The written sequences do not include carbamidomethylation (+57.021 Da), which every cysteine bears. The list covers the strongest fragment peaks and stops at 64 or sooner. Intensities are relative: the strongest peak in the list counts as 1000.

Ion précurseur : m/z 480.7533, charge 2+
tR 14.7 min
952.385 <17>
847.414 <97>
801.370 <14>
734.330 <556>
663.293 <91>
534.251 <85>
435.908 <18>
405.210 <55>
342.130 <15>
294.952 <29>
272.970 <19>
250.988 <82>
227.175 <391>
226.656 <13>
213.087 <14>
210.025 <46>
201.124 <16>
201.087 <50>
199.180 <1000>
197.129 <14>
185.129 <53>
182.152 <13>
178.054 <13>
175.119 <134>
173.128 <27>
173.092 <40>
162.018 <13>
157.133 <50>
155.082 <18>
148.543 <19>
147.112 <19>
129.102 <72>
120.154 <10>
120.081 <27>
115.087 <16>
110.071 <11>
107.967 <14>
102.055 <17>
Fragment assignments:
y1+ 175.119
y3+ 405.210
y4+ 534.251
y5+ 663.293
y6+ 734.330
y7+ 847.414
b2+ 227.175
a2+ 199.180
LA-CO internal 157.133
AE-CO internal 173.092
LA internal 185.129
AE internal 201.087
immonium E 102.055
Top candidate: LLAEETER (prob. 99%)
Chemical formula: C40H69N11O16 | Error: -0.3 ppm | Explained intensity: 82% | Bond coverage: 6 of 7

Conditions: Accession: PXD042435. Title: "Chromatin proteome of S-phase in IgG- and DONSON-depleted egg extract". The sample was sourced from Xenopus laevis. Conditions of this sample: material: egg extract replicating chromatin; fraction: band 02. Proteolysis was carried out with trypsin. The measurements were made on Orbitrap Fusion Lumos.